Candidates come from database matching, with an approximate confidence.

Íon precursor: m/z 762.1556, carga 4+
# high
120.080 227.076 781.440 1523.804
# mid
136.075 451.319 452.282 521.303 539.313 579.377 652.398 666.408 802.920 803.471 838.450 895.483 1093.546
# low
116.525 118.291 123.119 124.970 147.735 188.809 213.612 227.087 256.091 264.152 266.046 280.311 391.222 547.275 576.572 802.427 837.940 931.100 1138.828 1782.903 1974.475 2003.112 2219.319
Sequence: [+304.2071]-FSLEGGESFIAAMDELIQHSGAK[+304.2071] (high, 90%)
Modified residues: a TMTpro tag on the N-terminus and a TMTpro tag on K23; Elemental formula: C123[13C]14H215N29[15N]4O42S; Calculated monoisotopic mass: 3044.5774 Da; Share of listed intensity explained: 50%; Stretches of unproven order: E7-I10, A12-Q18, G21-A22
Matched peaks: y1 +K[+304.2071] 451.319, y3 +GA 579.377, y4 +S 666.408, y5 +H 803.471, y12(2+) 802.427, y13(2+) +A 837.940, b1 +[+304.2071]-F 452.282, b2 +S 539.313, b3 +L 652.398, b4 +E 781.440, b6 +GG 895.483, b2-H2O 521.303, b8-H2O 1093.546, imm(F) 120.080

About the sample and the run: Protein cleavage by trypsin. What were the spectra measured on? Orbitrap Exploris 480. These are deconvoluted peaks, so an ion of higher charge, the precursor included, can appear at its 1+ m/z.